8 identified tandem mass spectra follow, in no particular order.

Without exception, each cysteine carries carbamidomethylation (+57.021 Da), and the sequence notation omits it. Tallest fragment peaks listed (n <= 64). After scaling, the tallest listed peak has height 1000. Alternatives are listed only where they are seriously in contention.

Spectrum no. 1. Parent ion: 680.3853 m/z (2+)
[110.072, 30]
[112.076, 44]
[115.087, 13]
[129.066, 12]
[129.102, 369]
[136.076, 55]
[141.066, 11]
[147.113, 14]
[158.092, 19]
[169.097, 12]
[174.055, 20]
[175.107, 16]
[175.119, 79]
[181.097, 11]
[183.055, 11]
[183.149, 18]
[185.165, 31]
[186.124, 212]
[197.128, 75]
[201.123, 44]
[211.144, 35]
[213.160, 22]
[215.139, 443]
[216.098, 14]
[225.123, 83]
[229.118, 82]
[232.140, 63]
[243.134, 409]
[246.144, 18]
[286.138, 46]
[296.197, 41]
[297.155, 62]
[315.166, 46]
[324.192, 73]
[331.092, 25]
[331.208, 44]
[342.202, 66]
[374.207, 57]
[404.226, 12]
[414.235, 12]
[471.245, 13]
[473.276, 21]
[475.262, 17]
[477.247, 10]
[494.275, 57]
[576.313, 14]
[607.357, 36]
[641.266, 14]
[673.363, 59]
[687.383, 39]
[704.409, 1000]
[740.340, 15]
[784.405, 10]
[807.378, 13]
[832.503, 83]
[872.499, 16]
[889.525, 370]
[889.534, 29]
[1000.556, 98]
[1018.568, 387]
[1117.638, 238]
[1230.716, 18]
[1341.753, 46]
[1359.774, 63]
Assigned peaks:
m/z 704.409: y6
m/z 215.139: a2
m/z 243.134: b2
m/z 1018.568: y9
m/z 889.525: y8
m/z 1117.638: y10
m/z 186.124: GK internal
m/z 1000.556: y9-H2O
m/z 832.503: y7
m/z 225.123: b2-H2O
m/z 229.118: VE internal
m/z 175.119: y1
m/z 324.192: b3-H2O
m/z 342.202: b3
m/z 232.140: y2
m/z 297.155: EGK-H2O internal
m/z 374.207: PLY internal
m/z 494.275: y4
m/z 136.076: Imm-Y
m/z 315.166: EGK internal
m/z 286.138: VEG internal
m/z 331.208: y3
m/z 201.123: VE-CO internal
m/z 687.383: y6-NH3
m/z 607.357: y5
m/z 211.144: PL internal
m/z 185.165: LV-CO internal
m/z 213.160: LV internal
m/z 473.276: PLYV internal
m/z 158.092: y1-NH3
m/z 183.149: PL-CO internal
m/z 1230.716: y11
m/z 872.499: y8-NH3
m/z 471.245: b4
m/z 414.235: VEGK internal
m/z 477.247: y4-NH3
Suggested sequence: ELVEGKPLYVGR, confident, 99%
Calculated monoisotopic mass: 1358.7558 Da; Precursor mass error: +0.2 ppm

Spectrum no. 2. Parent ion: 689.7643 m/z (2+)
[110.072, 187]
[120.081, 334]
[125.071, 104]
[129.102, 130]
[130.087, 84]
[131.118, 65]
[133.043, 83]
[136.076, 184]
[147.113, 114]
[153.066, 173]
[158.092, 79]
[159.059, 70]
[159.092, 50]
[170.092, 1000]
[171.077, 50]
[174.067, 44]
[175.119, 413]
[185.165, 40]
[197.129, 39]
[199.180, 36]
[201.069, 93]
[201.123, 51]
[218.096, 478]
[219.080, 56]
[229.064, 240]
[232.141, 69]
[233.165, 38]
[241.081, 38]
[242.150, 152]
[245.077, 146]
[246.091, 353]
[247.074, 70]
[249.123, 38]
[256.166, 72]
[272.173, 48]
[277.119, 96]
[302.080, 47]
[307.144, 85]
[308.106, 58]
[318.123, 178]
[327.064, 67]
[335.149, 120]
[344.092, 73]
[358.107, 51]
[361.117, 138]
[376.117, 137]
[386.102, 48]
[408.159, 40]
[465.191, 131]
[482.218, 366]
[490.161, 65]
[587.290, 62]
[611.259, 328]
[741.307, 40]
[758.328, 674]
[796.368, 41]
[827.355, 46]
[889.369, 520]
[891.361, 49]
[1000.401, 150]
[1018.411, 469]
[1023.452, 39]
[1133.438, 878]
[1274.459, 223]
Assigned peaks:
m/z 1133.438: y8
m/z 758.328: y5
m/z 889.369: y6
m/z 218.096: a2
m/z 1018.411: y7
m/z 175.119: y1
m/z 482.218: y3
m/z 246.091: b2
m/z 120.081: Imm-F
m/z 611.259: y4
m/z 229.064: b2-NH3
m/z 318.123: y2-NH3
m/z 1000.401: y7-H2O
m/z 245.077: DE internal
m/z 361.117: b3
m/z 376.117: MDE internal
m/z 465.191: y3-NH3
m/z 335.149: y2
m/z 277.119: FE internal
m/z 133.043: Imm-C(cam)
m/z 158.092: y1-NH3
m/z 344.092: b3-NH3
m/z 247.074: MD internal
m/z 490.161: b4
m/z 308.106: FC internal
m/z 219.080: MD-CO internal
m/z 358.107: MDE-H2O internal
m/z 741.307: y5-NH3
m/z 408.159: EMF internal
m/z 249.123: FE-CO internal
Suggested sequence: NMDEMFEFCR, confident, 99%
Calculated monoisotopic mass: 1377.5152 Da; Precursor mass error: -0.8 ppm

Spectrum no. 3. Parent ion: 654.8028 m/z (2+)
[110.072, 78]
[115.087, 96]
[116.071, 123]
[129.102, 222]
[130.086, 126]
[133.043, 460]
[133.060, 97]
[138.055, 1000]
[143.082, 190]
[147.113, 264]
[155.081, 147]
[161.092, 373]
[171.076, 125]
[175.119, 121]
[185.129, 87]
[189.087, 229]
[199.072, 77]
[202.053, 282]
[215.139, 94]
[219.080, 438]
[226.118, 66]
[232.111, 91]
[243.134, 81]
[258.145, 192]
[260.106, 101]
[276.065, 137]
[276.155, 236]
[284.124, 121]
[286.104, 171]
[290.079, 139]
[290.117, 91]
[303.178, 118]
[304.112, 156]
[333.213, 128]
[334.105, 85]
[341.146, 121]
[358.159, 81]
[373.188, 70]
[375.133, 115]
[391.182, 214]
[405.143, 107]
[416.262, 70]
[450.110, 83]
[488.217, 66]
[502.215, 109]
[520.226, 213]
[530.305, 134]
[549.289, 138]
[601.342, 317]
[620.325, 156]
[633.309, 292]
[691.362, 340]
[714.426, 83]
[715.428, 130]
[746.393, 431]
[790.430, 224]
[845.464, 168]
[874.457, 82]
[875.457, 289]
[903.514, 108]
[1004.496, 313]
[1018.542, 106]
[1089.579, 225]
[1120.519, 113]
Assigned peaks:
m/z 133.043: Imm-C(cam)
m/z 746.393: y6
m/z 161.092: a2
m/z 633.309: y5
m/z 147.113: y1
m/z 276.155: y2
m/z 189.087: b2
m/z 129.102: y1-H2O
m/z 391.182: y3
m/z 520.226: y4
m/z 258.145: y2-H2O
m/z 286.104: b3-H2O
m/z 845.464: y7
m/z 304.112: b3
m/z 130.086: y1-NH3
m/z 171.076: b2-H2O
m/z 375.133: DCV internal
m/z 1120.519: y9
m/z 502.215: y4-H2O
m/z 358.159: LED internal
m/z 373.188: CVL internal
m/z 488.217: DCVL internal
Suggested sequence: TSDCVLLEDEK, confident, 99%
Calculated monoisotopic mass: 1307.5915 Da; Precursor mass error: -0.3 ppm

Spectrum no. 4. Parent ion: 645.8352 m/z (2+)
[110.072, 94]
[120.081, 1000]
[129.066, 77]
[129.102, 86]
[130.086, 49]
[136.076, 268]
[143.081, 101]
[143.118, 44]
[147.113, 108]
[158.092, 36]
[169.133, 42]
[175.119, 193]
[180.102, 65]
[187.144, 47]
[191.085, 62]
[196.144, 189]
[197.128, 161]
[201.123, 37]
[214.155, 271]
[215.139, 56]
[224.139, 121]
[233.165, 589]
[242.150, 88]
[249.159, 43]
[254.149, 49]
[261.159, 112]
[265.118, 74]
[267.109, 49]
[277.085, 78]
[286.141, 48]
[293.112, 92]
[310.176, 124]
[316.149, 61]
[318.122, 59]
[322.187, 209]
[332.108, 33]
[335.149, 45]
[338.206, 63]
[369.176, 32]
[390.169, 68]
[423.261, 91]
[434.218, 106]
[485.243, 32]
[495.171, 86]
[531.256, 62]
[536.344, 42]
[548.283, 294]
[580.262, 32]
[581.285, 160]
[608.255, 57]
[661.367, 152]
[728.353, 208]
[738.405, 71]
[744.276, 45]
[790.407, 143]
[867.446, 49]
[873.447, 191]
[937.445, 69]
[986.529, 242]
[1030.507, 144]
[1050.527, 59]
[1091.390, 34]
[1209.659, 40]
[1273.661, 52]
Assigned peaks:
m/z 120.081: Imm-F
m/z 233.165: a2
m/z 136.076: Imm-Y
m/z 1030.507: y8
m/z 310.176: y2
m/z 261.159: b2
m/z 147.113: y1
m/z 423.261: y3
m/z 129.102: y1-H2O
m/z 495.171: YESD internal
m/z 738.405: y6
m/z 316.149: SDI internal
m/z 867.446: y7
m/z 130.086: y1-NH3
m/z 536.344: y4
m/z 332.108: ESD internal
Suggested sequence: FIYESDILYK, confident, 99%
Calculated monoisotopic mass: 1289.6544 Da; Precursor mass error: +1.2 ppm

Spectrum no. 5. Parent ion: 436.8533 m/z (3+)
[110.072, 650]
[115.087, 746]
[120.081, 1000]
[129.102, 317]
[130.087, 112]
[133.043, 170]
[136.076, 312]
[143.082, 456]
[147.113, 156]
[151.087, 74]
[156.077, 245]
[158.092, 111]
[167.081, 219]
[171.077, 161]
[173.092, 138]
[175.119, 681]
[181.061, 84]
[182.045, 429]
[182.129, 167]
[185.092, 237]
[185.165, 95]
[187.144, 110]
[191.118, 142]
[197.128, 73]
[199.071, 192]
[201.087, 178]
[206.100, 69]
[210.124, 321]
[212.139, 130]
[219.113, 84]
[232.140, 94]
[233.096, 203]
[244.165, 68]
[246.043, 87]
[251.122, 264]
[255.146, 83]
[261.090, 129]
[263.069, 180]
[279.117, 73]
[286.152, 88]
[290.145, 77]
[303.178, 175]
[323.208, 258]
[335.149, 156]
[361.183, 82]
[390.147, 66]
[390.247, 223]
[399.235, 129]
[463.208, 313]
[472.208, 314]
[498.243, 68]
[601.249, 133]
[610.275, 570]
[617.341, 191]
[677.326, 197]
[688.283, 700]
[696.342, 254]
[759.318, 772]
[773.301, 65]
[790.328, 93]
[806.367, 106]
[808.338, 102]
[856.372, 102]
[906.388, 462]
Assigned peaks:
m/z 120.081: Imm-F
m/z 759.318: y6
m/z 115.087: a2
m/z 688.283: y5
m/z 175.119: y1
m/z 110.072: Imm-H
m/z 906.388: y7
m/z 143.082: b2
m/z 472.208: y3
m/z 251.122: MF-CO internal
m/z 233.096: EM-CO internal
m/z 201.087: AE internal
m/z 133.043: Imm-C(cam)
m/z 335.149: y2
m/z 191.118: FA-CO internal
m/z 173.092: AE-CO internal
m/z 601.249: y4
m/z 261.090: EM internal
m/z 158.092: y1-NH3
m/z 219.113: FA internal
m/z 279.117: MF internal
Suggested sequence: AAEMFASEHCR, confident, 99%
Calculated monoisotopic mass: 1307.5387 Da; Precursor mass error: -0.5 ppm

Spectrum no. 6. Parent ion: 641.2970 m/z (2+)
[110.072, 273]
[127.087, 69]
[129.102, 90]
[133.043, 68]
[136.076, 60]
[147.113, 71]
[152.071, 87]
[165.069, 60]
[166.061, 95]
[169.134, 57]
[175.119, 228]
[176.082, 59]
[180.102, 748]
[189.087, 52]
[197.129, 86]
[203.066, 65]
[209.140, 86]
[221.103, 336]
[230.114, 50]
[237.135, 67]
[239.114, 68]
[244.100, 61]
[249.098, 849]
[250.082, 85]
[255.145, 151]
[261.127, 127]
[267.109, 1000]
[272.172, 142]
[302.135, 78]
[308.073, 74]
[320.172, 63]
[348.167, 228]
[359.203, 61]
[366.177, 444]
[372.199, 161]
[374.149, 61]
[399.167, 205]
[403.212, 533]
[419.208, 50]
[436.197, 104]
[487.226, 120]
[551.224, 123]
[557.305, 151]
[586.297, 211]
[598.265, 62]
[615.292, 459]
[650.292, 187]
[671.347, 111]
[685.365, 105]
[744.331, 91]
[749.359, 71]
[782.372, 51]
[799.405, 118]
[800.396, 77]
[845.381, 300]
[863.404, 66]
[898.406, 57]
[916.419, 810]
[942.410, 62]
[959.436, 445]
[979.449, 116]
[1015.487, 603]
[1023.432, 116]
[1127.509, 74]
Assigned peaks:
m/z 267.109: b2
m/z 249.098: b2-H2O
m/z 916.419: y8
m/z 1015.487: y9
m/z 403.212: y3
m/z 615.292: y5
m/z 366.177: b3
m/z 845.381: y7
m/z 110.072: Imm-H
m/z 348.167: b3-H2O
m/z 175.119: y1
m/z 255.145: y2-NH3
m/z 272.172: y2
m/z 744.331: y6
m/z 209.140: HV-CO internal
m/z 302.135: ATE internal
m/z 239.114: a2
m/z 237.135: HV internal
m/z 598.265: y5-NH3
m/z 898.406: y8-H2O
m/z 419.208: b4-H2O
Suggested sequence: EHVATEPDMPR, confident, 99%
Calculated monoisotopic mass: 1280.5819 Da; Precursor mass error: -1.9 ppm

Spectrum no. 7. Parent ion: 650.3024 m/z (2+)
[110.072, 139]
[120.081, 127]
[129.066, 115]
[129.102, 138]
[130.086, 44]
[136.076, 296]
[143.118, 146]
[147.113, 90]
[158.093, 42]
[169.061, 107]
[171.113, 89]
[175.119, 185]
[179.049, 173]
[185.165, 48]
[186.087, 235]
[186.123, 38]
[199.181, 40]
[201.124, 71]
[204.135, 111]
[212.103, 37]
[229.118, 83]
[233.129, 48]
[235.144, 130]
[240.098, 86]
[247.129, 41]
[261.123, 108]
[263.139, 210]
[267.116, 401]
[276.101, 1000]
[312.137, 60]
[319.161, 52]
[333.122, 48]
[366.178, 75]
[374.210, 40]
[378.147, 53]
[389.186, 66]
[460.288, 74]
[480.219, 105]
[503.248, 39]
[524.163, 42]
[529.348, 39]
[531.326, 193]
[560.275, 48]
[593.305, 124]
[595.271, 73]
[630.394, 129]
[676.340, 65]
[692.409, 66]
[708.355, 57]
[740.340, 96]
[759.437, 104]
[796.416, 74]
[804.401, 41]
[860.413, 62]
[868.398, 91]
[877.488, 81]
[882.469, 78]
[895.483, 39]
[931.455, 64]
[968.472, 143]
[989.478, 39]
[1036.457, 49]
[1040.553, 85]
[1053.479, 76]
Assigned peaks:
m/z 110.072: Imm-H
m/z 593.305: b5
m/z 480.219: b4
m/z 740.340: b6
m/z 868.398: b7
m/z 229.118: b2
m/z 1053.479: b9
m/z 366.178: b3
m/z 201.124: a2
m/z 676.340: b6-CH4SO
m/z 1036.457: b9-NH3
m/z 247.129: y2
m/z 804.401: b7-CH4SO
m/z 989.478: b9-CH4SO
Suggested sequence: DLHNLM[Oxidation]QQGLD, probable, 90%
Calculated monoisotopic mass: 1298.5925 Da; Precursor mass error: -1.7 ppm

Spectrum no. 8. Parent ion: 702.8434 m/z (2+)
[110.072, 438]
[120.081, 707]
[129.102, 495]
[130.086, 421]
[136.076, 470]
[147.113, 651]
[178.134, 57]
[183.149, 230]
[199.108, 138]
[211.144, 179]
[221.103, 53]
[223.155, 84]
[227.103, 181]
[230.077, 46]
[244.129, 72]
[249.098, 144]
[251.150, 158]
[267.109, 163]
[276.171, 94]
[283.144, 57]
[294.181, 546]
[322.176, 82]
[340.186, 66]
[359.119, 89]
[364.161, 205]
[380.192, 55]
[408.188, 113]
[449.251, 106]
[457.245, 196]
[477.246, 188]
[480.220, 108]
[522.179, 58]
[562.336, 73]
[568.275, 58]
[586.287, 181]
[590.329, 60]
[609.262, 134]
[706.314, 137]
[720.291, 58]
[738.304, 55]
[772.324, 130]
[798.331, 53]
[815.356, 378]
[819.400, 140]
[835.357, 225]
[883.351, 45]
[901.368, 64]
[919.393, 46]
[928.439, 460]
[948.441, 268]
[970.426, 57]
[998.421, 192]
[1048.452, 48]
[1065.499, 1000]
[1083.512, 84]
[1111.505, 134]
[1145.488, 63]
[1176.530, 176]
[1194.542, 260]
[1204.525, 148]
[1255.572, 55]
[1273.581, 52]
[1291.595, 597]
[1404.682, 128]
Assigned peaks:
m/z 1065.499: y8
m/z 120.081: Imm-F
m/z 147.113: y1
m/z 1291.595: y10
m/z 294.181: y2
m/z 129.102: y1-H2O
m/z 136.076: Imm-Y
m/z 928.439: y7
m/z 110.072: Imm-H
m/z 130.086: y1-NH3
m/z 815.356: y6
m/z 948.441: b8
m/z 1194.542: y9
m/z 183.149: a2
m/z 364.161: PEH internal
m/z 457.245: y3
m/z 477.246: b4
m/z 227.103: PE internal
m/z 586.287: y4
m/z 211.144: b2
m/z 1176.530: y9-H2O
m/z 267.109: EH internal
m/z 251.150: HL internal
m/z 249.098: EH-H2O internal
m/z 819.400: b7
m/z 199.108: PE-CO internal
m/z 706.314: PEHLND internal
m/z 1111.505: b9
m/z 1404.682: prec
m/z 480.220: HLND internal
m/z 449.251: a4
m/z 276.171: y2-H2O
m/z 359.119: NDE internal
m/z 223.155: HL-CO internal
m/z 1083.512: a9
m/z 322.176: b3-H2O
m/z 562.336: a5
m/z 340.186: b3
m/z 590.329: b5
m/z 522.179: NDEY internal
m/z 568.275: y4-H2O
m/z 380.192: EHL internal
m/z 798.331: y6-NH3
m/z 1273.581: y10-H2O
m/z 230.077: ND internal
Suggested sequence: LPEHLNDEYFK, confident, 99%
Calculated monoisotopic mass: 1403.6721 Da; Precursor mass error: +0.1 ppm

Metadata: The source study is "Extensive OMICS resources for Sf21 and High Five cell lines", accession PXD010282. The study's record names Spodoptera frugiperda and Trichoplusia ni. Enzyme: trypsin. Fragment m/z values are singly charged equivalents where a charge could be assigned, and as recorded otherwise.